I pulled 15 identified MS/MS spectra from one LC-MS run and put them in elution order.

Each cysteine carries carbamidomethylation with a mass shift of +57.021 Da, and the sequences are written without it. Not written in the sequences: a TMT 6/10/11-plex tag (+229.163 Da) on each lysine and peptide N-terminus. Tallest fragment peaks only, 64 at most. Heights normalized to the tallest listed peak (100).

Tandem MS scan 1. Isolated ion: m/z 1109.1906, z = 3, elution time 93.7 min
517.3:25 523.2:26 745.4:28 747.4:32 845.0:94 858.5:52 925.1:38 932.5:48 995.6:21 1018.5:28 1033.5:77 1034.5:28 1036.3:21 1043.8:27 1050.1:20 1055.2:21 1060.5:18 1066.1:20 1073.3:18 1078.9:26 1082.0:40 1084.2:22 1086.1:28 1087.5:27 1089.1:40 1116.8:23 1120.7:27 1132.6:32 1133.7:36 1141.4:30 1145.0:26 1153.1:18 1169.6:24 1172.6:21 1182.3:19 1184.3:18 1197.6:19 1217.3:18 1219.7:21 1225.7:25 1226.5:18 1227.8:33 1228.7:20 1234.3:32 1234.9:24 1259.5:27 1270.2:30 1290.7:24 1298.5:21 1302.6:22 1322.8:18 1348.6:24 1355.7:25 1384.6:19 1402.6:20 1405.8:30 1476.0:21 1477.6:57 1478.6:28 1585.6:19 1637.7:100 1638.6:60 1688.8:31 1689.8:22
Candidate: NSQWICSNEECPGECLVTGQSHFK (prob. 99%)
Mods: only the fixed ones | Precursor error: +4.0 ppm | Explained intensity: 52% | Backbone bonds with an ion: 14 of 23 | Observed mass: 3324.550 Da
Identified fragments: 517.3 [y7^2] | 523.2 [y2] | 745.4 [b4] | 747.4 [y4] | 845.0 [y13^2] | 858.5 [b5] | 925.1 [y14^2] | 932.5 [y6] | 1018.5 [b6] | 1033.5 [y7] | 1034.5 [y7 isotope] | 1087.5 [b7-H2O] | 1132.6 [y8] | 1197.6 [b18^2] | 1234.3 [y19^2] | 1348.6 [b9] | 1384.6 [y21^2] | 1402.6 [b22^2] | 1405.8 [y10] | 1476.0 [b23^2] | 1477.6 [b10] | 1478.6 [b10 isotope] | 1637.7 [b11] | 1638.6 [b11 isotope] | 1688.8 [y13] | 1689.8 [y13 isotope]

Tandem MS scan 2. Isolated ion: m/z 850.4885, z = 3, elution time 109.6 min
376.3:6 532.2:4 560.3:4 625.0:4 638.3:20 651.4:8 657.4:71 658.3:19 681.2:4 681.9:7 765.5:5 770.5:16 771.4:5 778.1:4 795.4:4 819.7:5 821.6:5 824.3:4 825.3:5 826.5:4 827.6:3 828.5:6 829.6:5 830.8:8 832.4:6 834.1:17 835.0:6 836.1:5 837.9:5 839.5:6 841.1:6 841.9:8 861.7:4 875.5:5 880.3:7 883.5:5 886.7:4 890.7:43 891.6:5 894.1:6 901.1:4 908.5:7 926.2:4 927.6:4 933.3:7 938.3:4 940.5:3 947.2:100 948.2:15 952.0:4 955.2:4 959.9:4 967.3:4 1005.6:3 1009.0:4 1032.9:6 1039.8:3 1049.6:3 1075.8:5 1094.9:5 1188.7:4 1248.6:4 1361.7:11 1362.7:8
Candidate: LEGHELPNELPAHLLPPSK (prob. 99%)
Mods: only the fixed ones | Precursor error: +0.7 ppm | Explained intensity: 62% | Backbone bonds with an ion: 11 of 18 | Observed mass: 2548.444 Da
Identified fragments: 376.3 [y1] | 560.3 [y3] | 638.3 [a4] | 651.4 [y10^2] | 657.4 [y4] | 658.3 [y4 isotope] | 765.5 [b12^2] | 770.5 [y5] | 771.4 [y5 isotope] | 795.4 [b5] | 821.6 [y13^2] | 834.1 [b13^2] | 883.5 [y6] | 890.7 [b14^2] | 908.5 [b6] | 947.2 [b15^2] | 1005.6 [b7] | 1188.7 [y9] | 1248.6 [b9] | 1361.7 [b10] | 1362.7 [b10 isotope]

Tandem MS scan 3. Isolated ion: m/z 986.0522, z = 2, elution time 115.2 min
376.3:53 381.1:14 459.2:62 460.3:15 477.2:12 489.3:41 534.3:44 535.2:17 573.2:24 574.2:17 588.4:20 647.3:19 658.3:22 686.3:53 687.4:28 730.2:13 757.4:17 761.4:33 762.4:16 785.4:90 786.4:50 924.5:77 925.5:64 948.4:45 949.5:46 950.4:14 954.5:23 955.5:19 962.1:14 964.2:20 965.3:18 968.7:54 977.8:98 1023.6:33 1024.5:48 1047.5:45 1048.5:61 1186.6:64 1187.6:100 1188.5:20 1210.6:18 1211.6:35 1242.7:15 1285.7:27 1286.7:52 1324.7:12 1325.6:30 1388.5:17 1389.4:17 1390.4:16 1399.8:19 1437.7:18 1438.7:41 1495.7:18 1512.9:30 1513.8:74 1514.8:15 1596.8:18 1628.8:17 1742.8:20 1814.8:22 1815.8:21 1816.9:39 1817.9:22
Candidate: NDNLVYVYNLGTK (prob. 99%)
Mods: only the fixed ones | Precursor error: +1.0 ppm | Explained intensity: 48% | Backbone bonds with an ion: 11 of 12 | Observed mass: 1970.090 Da
Identified fragments: 376.3 [y1] | 459.2 [b2] | 477.2 [y2] | 534.3 [y3] | 535.2 [y3 isotope] | 573.2 [b3] | 647.3 [y4] | 658.3 [a4] | 686.3 [b4] | 687.4 [b4 isotope] | 757.4 [a5] | 761.4 [y5] | 762.4 [y5 isotope] | 785.4 [b5] | 786.4 [b5 isotope] | 924.5 [y6] | 948.4 [b6] | 977.8 [precursor-NH3^2] | 1023.6 [y7] | 1047.5 [b7] | 1186.6 [y8] | 1210.6 [b8] | 1285.7 [y9] | 1324.7 [b9] | 1437.7 [b10] | 1495.7 [y11-NH3] | 1512.9 [y11]

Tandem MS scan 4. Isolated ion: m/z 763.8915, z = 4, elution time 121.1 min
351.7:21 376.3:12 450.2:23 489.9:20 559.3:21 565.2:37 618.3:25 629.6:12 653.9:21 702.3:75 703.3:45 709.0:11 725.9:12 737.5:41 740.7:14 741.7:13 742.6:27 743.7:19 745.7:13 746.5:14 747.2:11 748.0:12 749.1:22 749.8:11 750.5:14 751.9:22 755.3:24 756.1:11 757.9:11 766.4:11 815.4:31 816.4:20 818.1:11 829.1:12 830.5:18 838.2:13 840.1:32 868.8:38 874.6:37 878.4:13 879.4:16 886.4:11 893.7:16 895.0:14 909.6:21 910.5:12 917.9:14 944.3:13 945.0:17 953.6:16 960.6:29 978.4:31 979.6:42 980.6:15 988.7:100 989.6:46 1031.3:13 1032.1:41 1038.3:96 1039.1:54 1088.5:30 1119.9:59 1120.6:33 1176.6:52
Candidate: DSSVFILGNTDRPDASAVYLHDFQR (prob. 99%)
Mods: only the fixed ones | Precursor error: +3.8 ppm | Explained intensity: 41% | Backbone bonds with an ion: 11 of 24 | Observed mass: 3051.537 Da
Identified fragments: 351.7 [y5^2] | 450.2 [y3] | 489.9 [y7^2] | 565.2 [y4] | 618.3 [b4] | 653.9 [y11^2] | 702.3 [y5] | 815.4 [y6] | 838.2 [y14^2] | 878.4 [b6] | 909.6 [b15^2] | 978.4 [y7] | 979.6 [b17-H2O^2] | 988.7 [b17^2] | 1038.3 [b18^2] | 1119.9 [b19^2] | 1176.6 [b20^2]

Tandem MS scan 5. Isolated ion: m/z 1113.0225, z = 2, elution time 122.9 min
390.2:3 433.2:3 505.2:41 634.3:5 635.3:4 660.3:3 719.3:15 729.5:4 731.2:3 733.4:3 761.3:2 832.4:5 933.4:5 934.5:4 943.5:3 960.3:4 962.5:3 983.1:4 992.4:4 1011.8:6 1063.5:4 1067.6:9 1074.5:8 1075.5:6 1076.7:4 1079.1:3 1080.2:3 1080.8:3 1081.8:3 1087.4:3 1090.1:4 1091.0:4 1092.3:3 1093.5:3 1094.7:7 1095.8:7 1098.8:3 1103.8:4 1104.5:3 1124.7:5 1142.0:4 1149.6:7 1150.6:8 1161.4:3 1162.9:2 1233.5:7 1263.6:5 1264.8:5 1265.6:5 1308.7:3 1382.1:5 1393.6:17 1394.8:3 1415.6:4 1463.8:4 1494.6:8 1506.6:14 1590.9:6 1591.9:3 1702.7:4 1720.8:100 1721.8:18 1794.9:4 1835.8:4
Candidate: CDPETGACLCLPGFVGSR (prob. 90%)
Mods: only the fixed ones | Precursor error: +1.2 ppm | Explained intensity: 56% | Backbone bonds with an ion: 7 of 17 | Observed mass: 2224.030 Da
Identified fragments: 390.2 [b1] | 505.2 [b2] | 719.3 [y7] | 731.2 [b4] | 960.3 [b7] | 992.4 [y9] | 1087.4 [y10-H2O] | 1092.3 [a8] | 1233.5 [b9] | 1265.6 [y11] | 1393.6 [y13] | 1394.8 [y13 isotope] | 1494.6 [y14] | 1506.6 [b11] | 1702.7 [y16-H2O] | 1720.8 [y16] | 1721.8 [y16 isotope] | 1835.8 [y17]

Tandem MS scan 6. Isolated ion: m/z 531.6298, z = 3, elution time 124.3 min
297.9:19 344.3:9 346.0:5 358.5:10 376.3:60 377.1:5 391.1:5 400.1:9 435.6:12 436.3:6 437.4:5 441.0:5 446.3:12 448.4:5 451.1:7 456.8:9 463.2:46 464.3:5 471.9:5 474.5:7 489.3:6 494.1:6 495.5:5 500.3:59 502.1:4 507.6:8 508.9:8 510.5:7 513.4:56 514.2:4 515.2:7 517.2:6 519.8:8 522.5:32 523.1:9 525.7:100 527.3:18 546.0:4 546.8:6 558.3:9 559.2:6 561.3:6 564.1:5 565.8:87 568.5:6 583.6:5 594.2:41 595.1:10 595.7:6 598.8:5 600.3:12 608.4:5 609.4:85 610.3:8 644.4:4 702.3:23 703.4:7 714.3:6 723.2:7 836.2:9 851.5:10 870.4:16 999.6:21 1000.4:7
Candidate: IPFDPAEMSK (prob. 99%)
Mods: only the fixed ones | Precursor error: -0.6 ppm | Explained intensity: 63% | Backbone bonds with an ion: 6 of 9 | Observed mass: 1591.868 Da
Identified fragments: 297.9 [y3^2] | 376.3 [y1] | 377.1 [y1 isotope] | 400.1 [b5^2] | 435.6 [b6^2] | 446.3 [y6^2] | 463.2 [y2] | 464.3 [y2 isotope] | 500.3 [b7^2] | 525.7 [precursor-H2O^3] | 565.8 [b8^2] | 594.2 [y3] | 595.1 [y3 isotope] | 600.3 [b9-H2O^2] | 609.4 [b9^2] | 702.3 [b4] | 703.4 [b4 isotope] | 723.2 [y4] | 870.4 [b6] | 999.6 [b7]

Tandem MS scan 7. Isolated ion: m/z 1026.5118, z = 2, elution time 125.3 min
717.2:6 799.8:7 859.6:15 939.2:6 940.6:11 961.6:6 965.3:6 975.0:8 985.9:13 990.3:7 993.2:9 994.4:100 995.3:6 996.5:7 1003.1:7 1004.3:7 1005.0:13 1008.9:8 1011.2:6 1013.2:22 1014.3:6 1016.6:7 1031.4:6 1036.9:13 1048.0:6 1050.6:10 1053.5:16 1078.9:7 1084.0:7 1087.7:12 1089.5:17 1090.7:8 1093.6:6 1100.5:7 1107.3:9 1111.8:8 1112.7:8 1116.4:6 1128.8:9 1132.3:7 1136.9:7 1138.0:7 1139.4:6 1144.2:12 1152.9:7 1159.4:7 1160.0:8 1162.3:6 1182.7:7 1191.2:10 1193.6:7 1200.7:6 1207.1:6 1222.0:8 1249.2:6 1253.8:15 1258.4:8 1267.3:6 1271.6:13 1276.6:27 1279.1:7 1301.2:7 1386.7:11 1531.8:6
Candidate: SM[Oxidation]SDDALFTYWNK (prob. 90%)
Mods: oxidation on M2 | Precursor error: +0.7 ppm | Explained intensity: 14% | Backbone bonds with an ion: 5 of 12 | Observed mass: 2051.009 Da
Identified fragments: 859.6 [y12-H2O^2] | 940.6 [y5] | 1087.7 [y6] | 1182.7 [y7-H2O] | 1200.7 [y7] | 1253.8 [y8-H2O] | 1271.6 [y8] | 1386.7 [y9]

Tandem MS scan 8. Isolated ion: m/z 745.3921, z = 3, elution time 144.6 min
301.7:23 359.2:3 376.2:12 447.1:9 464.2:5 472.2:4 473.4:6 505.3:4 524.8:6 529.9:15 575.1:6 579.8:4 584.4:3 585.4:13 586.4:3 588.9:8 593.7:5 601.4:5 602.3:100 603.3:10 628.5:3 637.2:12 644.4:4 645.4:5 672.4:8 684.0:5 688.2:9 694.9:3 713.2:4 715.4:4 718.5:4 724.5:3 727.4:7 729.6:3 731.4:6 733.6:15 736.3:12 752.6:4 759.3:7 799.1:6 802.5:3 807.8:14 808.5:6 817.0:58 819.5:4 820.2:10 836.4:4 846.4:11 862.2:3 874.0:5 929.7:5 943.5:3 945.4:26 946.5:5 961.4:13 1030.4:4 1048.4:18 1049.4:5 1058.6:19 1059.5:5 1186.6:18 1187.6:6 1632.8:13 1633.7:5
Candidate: ELLSSWLQSDDEPEK (prob. 99%)
Mods: only the fixed ones | Precursor error: +1.1 ppm | Explained intensity: 74% | Backbone bonds with an ion: 12 of 14 | Observed mass: 2233.154 Da
Identified fragments: 301.7 [y3^2] | 376.2 [y1] | 472.2 [b2] | 505.3 [y2] | 524.8 [y7^2] | 529.9 [b7^2] | 579.8 [y8-H2O^2] | 584.4 [y3-H2O] | 585.4 [b3] | 586.4 [b3 isotope] | 588.9 [y8^2] | 593.7 [b8^2] | 602.3 [y3] | 603.3 [y3 isotope] | 637.2 [b9^2] | 644.4 [a4] | 645.4 [y9^2] | 672.4 [b4] | 694.9 [b10^2] | 759.3 [b5] | 807.8 [b12-H2O^2] | 817.0 [b12^2] | 846.4 [y5] | 943.5 [y6-H2O] | 945.4 [b6] | 946.5 [b6 isotope] | 961.4 [y6] | 1048.4 [y7] | 1049.4 [y7 isotope] | 1058.6 [b7] | 1059.5 [b7 isotope] | 1186.6 [b8] | 1187.6 [b8 isotope] | 1632.8 [b12] | 1633.7 [b12 isotope]

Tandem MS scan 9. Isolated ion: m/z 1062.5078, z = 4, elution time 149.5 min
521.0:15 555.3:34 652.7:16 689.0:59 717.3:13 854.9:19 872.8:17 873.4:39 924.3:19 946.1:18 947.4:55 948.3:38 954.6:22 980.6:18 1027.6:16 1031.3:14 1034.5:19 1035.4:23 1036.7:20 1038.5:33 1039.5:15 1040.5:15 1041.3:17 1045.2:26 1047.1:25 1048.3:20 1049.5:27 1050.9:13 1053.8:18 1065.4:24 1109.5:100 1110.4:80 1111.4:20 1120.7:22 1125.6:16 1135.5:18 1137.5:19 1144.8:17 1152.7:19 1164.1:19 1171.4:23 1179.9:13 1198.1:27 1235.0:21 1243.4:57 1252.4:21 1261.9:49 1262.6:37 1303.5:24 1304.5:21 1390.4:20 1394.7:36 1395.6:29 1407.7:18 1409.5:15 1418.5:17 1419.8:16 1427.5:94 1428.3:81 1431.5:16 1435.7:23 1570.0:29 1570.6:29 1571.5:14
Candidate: QSSASGYQAPSTPSFPVSPAYYPGLSSPATSPSPDSAAFR (prob. 90%)
Mods: only the fixed ones | Precursor error: -7.4 ppm | Explained intensity: 39% | Backbone bonds with an ion: 9 of 39 | Observed mass: 4246.002 Da
Identified fragments: 555.3 [b9^2] | 947.4 [y9] | 948.3 [y9 isotope] | 954.6 [y19^2] | 1034.5 [y10] | 1038.5 [b8] | 1039.5 [b8 isotope] | 1109.5 [b9] | 1110.4 [b9 isotope] | 1135.5 [y11] | 1261.9 [y25^2] | 1303.5 [y13] | 1304.5 [y13 isotope] | 1394.7 [b12] | 1395.6 [b12 isotope] | 1427.5 [y28^2] | 1570.0 [y31^2]

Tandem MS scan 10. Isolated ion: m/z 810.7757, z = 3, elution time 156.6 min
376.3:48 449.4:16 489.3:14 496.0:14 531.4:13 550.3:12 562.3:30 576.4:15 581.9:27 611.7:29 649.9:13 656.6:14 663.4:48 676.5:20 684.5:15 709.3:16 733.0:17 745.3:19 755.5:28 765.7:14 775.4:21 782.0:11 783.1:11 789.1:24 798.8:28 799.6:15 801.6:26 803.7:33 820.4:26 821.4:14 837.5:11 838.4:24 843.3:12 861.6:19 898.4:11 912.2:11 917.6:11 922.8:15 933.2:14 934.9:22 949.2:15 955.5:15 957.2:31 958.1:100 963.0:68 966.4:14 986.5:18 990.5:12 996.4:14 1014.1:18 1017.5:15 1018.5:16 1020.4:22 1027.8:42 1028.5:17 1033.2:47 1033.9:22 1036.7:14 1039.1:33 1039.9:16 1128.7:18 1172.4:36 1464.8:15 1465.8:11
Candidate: ALGAAAAGPELAELQEM[Oxidation]WK (prob. 90%)
Mods: oxidation on M17 | Precursor error: +0.9 ppm | Explained intensity: 29% | Backbone bonds with an ion: 9 of 18 | Observed mass: 2429.305 Da
Identified fragments: 376.3 [y1] | 562.3 [y2] | 576.4 [b11^2] | 611.7 [b12^2] | 676.5 [b13^2] | 684.5 [b6] | 709.3 [y3] | 733.0 [b14^2] | 755.5 [b7] | 820.4 [y4-H2O] | 821.4 [y4-H2O isotope] | 838.4 [y4 or y12^2] | 861.6 [b16^2] | 934.9 [b17^2] | 966.4 [y5] | 1027.8 [b18^2] | 1464.8 [b14] | 1465.8 [b14 isotope]

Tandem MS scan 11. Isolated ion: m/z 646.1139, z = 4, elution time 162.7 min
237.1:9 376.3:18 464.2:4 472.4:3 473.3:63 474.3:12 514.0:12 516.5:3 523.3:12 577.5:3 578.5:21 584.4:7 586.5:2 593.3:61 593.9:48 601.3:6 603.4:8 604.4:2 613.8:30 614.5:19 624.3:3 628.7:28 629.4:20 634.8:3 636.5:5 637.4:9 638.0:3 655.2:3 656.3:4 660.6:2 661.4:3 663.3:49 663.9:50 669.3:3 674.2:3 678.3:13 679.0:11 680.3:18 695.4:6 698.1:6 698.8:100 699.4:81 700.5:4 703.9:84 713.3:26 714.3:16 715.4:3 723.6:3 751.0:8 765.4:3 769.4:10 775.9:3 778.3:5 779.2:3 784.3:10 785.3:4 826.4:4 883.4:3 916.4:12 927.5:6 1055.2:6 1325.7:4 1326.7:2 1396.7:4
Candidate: GVIDLAEVEAVAPGTPTMGAPK (prob. 99%)
Mods: only the fixed ones | Precursor error: +1.0 ppm | Explained intensity: 49% | Backbone bonds with an ion: 12 of 21 | Observed mass: 2580.426 Da
Identified fragments: 237.1 [y2^2] | 376.3 [y1] | 473.3 [y2] | 474.3 [y2 isotope] | 514.0 [b8^2] | 516.5 [y8^2] | 578.5 [b9^2] | 593.3 [y10^2] | 601.3 [y4] | 613.8 [b10^2] | 614.5 [b4] | 628.7 [y11^2] | 663.3 [b11^2] | 678.3 [y12^2] | 698.8 [b12^2] | 769.4 [y14-H2O^2] | 775.9 [b14^2] | 778.3 [y14^2] | 826.4 [b15^2] | 927.5 [b7] | 1055.2 [b20^2] | 1325.7 [b11] | 1326.7 [b11 isotope] | 1396.7 [b12]

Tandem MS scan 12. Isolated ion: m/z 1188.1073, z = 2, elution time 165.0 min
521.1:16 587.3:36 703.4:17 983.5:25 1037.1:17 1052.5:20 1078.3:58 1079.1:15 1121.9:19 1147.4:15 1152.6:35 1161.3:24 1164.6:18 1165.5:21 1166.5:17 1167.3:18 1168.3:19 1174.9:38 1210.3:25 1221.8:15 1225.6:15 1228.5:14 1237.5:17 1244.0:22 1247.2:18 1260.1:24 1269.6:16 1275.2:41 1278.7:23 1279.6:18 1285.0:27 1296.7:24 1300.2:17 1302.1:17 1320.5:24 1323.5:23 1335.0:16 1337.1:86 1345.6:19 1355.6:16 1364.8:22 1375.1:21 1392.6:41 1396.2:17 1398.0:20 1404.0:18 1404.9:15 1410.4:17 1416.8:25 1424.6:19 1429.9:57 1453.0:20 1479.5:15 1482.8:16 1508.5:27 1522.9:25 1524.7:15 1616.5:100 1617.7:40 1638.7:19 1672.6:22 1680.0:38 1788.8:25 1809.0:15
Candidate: TGLSDAFMILNPSPDVPESR (prob. 90%)
Mods: only the fixed ones | Precursor error: -1.7 ppm | Explained intensity: 21% | Backbone bonds with an ion: 6 of 19 | Observed mass: 2374.200 Da
Identified fragments: 587.3 [y5] | 703.4 [b5] | 983.5 [y9] | 1052.5 [b8] | 1147.4 [b9-H2O] | 1165.5 [b9] | 1166.5 [b9 isotope] | 1210.3 [y11] | 1278.7 [b10] | 1279.6 [b10 isotope] | 1323.5 [y12] | 1392.6 [b11] | 1672.6 [y15] | 1788.8 [b15]

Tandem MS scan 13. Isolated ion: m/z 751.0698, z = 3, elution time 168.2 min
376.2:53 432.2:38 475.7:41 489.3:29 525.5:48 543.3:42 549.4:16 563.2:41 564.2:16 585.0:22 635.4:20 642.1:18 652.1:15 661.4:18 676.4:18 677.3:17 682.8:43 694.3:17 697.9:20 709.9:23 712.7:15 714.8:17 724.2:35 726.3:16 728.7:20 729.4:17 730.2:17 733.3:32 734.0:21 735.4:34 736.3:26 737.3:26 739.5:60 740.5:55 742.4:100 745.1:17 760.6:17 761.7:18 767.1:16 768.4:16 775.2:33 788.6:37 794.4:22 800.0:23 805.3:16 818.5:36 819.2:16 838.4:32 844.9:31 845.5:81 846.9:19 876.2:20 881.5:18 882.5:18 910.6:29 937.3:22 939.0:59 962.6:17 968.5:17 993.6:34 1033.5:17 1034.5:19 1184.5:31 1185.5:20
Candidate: LSIPQLSVTDYEIMEQR (prob. 99%)
Mods: only the fixed ones | Precursor error: +4.7 ppm | Explained intensity: 33% | Backbone bonds with an ion: 9 of 16 | Observed mass: 2250.188 Da
Identified fragments: 432.2 [y3] | 525.5 [b8-H2O^2 or b3-H2O] | 543.3 [b3] | 563.2 [y4] | 564.2 [y4 isotope] | 585.0 [b9^2] | 676.4 [y5] | 724.2 [b11^2] | 742.4 [y12^2] | 745.1 [precursor-H2O^3] | 768.4 [b5] | 788.6 [b12^2] | 805.3 [y6] | 844.9 [b13^2] | 881.5 [b6] | 910.6 [b14^2] | 968.5 [y7 or b7] | 1184.5 [y9] | 1185.5 [y9 isotope]

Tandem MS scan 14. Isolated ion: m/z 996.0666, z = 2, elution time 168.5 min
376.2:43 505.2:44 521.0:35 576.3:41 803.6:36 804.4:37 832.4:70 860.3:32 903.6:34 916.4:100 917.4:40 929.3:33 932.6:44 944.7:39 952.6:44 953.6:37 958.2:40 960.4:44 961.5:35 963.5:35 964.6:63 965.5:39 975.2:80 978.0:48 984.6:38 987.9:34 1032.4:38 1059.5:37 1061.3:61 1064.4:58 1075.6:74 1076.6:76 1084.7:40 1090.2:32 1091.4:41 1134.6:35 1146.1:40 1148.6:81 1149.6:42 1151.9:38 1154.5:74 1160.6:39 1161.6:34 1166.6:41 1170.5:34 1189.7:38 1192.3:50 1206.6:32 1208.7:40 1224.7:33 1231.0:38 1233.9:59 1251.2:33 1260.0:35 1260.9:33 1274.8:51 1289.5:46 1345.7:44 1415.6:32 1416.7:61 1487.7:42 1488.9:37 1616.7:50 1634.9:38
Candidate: QFAAALEDLNEAIK (prob. 90%)
Mods: only the fixed ones | Precursor error: +2.3 ppm | Explained intensity: 17% | Backbone bonds with an ion: 6 of 13 | Observed mass: 1990.119 Da
Identified fragments: 376.2 [y1] | 505.2 [b2] | 576.3 [b3] | 916.4 [y6] | 917.4 [y6 isotope] | 960.4 [b7] | 1075.6 [b8] | 1160.6 [y8] | 1161.6 [y8 isotope] | 1415.6 [y11]

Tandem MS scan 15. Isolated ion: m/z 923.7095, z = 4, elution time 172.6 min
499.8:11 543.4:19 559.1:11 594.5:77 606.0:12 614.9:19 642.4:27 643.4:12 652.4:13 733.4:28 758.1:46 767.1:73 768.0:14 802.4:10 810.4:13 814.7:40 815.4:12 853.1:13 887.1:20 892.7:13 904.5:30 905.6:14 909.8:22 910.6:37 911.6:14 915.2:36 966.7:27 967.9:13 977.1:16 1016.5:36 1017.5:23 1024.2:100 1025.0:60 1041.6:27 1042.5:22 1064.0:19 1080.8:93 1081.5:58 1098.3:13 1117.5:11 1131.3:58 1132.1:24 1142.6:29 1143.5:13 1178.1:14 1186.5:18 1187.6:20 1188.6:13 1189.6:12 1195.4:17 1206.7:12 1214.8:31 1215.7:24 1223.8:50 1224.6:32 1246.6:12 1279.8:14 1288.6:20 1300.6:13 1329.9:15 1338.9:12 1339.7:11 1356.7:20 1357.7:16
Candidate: IESSSPSVTEGQTLDLNCVVAGSAHAQVTWYR (prob. 90%)
Mods: only the fixed ones | Precursor error: -1.7 ppm | Explained intensity: 30% | Backbone bonds with an ion: 9 of 31 | Observed mass: 3690.809 Da
Identified fragments: 733.4 [b5] | 909.8 [y16^2] | 966.7 [y17^2] | 1016.5 [b8] | 1017.5 [b8 isotope] | 1024.2 [y18^2] | 1080.8 [y19^2] | 1117.5 [b9] | 1131.3 [y20^2 or y9] | 1195.4 [y21^2] | 1223.8 [y22^2] | 1246.6 [b10] | 1338.9 [y24^2]

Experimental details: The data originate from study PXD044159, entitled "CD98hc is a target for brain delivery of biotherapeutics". Sampled organism(s): Homo sapiens. Proteolytic enzyme: trypsin. How were the spectra acquired? On Orbitrap Fusion, using CID. Fragments were measured at unit resolution, so match them within 0.5 m/z.